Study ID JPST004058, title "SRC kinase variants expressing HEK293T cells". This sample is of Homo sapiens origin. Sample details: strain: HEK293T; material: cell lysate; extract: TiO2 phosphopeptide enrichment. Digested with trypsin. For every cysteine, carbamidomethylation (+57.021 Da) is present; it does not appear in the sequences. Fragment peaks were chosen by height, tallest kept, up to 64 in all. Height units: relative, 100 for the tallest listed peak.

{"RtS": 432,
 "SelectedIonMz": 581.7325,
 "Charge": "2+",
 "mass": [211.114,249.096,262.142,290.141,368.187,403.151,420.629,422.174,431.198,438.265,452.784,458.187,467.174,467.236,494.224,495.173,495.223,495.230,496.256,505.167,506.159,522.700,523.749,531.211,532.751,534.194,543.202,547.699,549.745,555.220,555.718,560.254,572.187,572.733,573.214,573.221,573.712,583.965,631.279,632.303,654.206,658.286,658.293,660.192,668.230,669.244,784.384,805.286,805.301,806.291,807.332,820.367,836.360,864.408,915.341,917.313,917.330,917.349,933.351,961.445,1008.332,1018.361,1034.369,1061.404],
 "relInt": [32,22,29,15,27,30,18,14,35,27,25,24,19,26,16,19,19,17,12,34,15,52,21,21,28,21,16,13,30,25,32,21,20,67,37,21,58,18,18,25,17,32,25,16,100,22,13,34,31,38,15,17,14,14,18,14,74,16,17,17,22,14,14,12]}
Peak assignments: {"y_2 +DK": 262.142, "y_3 +Y[Phospho]": 505.167, "y_4 +Y": 668.230, "y_5 +H": 805.286, "y_5++": 403.151, "y_6 +Q": 933.351, "y_6++": 467.174, "y_7 +Q": 1061.404, "y_7++": 531.211, "b_4": 495.230, "b_5 +Y": 658.293, "y_6-H2O": 915.341, "y_7-NH3++": 522.700, "a_4": 467.236, "precursor-H3PO4++": 532.751, "precursor-H2O++": 572.733, "precursor-NH3++": 573.221}
Candidates: {"TQQHYY[Phospho]DK": "99%"}
PTMs: phosphorylation on Y6
Elemental formula: C48H68N13O19P
Monoisotopic mass: 1161.4492 Da
Precursor error: +1.1 ppm
Share of listed intensity explained: 34%
Bond coverage: 6 of 7
Source protein: Glycogen phosphorylase, liver form (PYGL, P06737)
Location: 71-78
Taxon: Homo sapiens
Residues whose order the peaks leave open: D7-K8